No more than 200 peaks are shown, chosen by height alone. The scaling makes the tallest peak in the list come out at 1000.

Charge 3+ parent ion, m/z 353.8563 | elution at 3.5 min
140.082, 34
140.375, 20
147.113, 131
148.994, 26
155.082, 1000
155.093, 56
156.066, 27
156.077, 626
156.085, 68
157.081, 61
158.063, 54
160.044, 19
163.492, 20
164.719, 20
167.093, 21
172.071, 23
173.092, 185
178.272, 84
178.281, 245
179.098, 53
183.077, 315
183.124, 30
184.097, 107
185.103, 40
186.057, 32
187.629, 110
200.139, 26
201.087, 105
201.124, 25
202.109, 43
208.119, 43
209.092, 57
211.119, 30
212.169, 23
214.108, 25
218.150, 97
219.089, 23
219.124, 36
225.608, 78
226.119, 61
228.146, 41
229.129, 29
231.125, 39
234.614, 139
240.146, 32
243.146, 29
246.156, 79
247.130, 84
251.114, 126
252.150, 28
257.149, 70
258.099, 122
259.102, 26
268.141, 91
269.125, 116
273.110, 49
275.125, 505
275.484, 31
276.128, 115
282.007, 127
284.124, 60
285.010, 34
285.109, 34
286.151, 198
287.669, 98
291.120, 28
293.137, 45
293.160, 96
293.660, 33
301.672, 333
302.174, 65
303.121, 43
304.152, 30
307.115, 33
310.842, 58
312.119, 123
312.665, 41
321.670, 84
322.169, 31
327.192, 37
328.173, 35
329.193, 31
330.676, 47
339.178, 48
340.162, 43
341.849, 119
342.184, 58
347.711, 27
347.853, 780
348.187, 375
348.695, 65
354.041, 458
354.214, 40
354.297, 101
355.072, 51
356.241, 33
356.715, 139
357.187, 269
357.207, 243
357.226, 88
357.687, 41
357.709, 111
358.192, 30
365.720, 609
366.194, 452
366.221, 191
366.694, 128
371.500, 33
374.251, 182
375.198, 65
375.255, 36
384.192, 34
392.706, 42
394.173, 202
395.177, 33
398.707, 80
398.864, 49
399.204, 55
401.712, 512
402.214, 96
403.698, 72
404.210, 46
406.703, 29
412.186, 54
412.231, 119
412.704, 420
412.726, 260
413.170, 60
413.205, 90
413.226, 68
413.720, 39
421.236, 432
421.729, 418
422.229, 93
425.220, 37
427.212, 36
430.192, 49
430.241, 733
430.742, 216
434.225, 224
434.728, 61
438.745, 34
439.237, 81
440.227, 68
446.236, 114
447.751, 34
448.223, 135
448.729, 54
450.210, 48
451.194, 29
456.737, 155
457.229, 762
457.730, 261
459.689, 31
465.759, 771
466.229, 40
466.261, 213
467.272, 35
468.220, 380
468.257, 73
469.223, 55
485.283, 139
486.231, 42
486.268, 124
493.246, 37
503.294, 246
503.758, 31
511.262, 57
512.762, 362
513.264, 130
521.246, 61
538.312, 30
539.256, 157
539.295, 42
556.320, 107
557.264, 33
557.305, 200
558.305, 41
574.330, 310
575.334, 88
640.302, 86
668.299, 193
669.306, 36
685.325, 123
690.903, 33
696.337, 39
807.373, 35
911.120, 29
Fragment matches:
ion	m/z
y1 +K	147.113
y2 +A	218.150
y3 +R	374.251
y3^2+	187.629
y4 +E	503.294
y4^2+	252.150
y5 +A	574.330
y5^2+	287.669
y6^2+ +R	365.720
y7^2+ +E	430.241
y8^2+ +A	465.759
y8^3+	310.842
b2 +EA	201.087
b4 +ER	486.231
b5 +A	557.264
b8^2+ +ERA	457.229
y2-H2O	200.139
y2-NH3	201.124
y3-H2O	356.241
y3-NH3	357.226
y4-H2O	485.283
y4-NH3	486.268
y4-H2O^2+	243.146
y5-H2O	556.320
y5-NH3	557.305
y6-H2O^2+	356.715
y6-NH3^2+	357.207
y7-H2O^2+	421.236
y7-NH3^2+	421.729
b2-H2O	183.077
b3-H2O	312.119
b4-H2O	468.220
b4-H2O^2+	234.614
b5-H2O	539.256
b6-H2O	668.299
b7-H2O^2+	412.704
b8-H2O^2+	448.223
a2	173.092
precursor-H2O^3+	347.853
internal RA	228.146
internal ER-H2O	268.141
internal ER	286.151
internal AER-H2O	339.178
internal AER	357.187
precursor-H2O^3+ isotope	348.187
y6-NH3^2+ isotope	357.709
y6^2+ isotope	366.221
y3 isotope	375.255
b7-H2O^2+ isotope	413.205
y7-NH3^2+ isotope	422.229
y7^2+ isotope	430.742
b8-H2O^2+ isotope	448.729
b8^2+ isotope	457.730
y8^2+ isotope	466.261
b4-H2O isotope	469.223
y5-NH3 isotope	558.305
y5 isotope	575.334
b6-H2O isotope	669.306
Candidates:
1) EAERAERAK (prob. 0.99)
Modified residues: none
Elemental formula: C42H74N16O16
Theoretical neutral mass: 1058.5469 Da
Mass error: +0.2 ppm
Matched intensity: 50%
Bonds covered: 8 of 8
Source protein: Apoptotic chromatin condensation inducer in the nucleus (ACIN1, Q9UKV3)
Location: 1238-1246
Measured neutral mass: 1058.547 Da

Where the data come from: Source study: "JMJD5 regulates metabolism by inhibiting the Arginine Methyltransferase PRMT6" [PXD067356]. Species in the dataset: Homo sapiens and Mus musculus. Conditions of this sample: genotype: JMJD5 catalytically dead mutant. Peptides were produced with trypsin as the protease. MS instrument: Orbitrap Fusion Lumos | fragmentation: HCD.